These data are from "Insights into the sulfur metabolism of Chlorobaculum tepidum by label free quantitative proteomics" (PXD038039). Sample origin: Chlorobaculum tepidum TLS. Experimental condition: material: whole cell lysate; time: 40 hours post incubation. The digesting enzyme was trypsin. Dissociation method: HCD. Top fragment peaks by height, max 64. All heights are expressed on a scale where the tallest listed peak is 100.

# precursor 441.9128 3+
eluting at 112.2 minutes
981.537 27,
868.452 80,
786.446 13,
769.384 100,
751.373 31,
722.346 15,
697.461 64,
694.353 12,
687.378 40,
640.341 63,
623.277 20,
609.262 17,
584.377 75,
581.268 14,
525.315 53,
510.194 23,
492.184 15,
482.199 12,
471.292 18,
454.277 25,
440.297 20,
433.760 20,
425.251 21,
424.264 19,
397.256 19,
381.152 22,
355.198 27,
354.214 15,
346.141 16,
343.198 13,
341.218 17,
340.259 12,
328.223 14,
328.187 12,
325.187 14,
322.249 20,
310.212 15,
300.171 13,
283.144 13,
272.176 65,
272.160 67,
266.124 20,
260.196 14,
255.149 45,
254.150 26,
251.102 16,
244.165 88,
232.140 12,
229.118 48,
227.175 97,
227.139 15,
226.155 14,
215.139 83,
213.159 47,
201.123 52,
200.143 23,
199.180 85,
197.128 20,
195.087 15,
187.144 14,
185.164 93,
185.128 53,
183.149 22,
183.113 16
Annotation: 769.384 [y7], 244.165 [a3], 868.452 [y8], 272.160 [b3], 640.341 [y6], 525.315 [y5], 185.128 [b2], 751.373 [y7-H2O], 981.537 [y9], 254.150 [b3-H2O], 454.277 [y4], 381.152 [int. DAGH], 266.124 [int. AGH], 397.256 [y3], 260.196 [y2], 325.187 [b4-H2O], 343.198 [b4]
Candidate: ALSALVEDAGHLK
Match confidence: 99%
Modifications: none
Theoretical neutral mass: 1322.7194 Da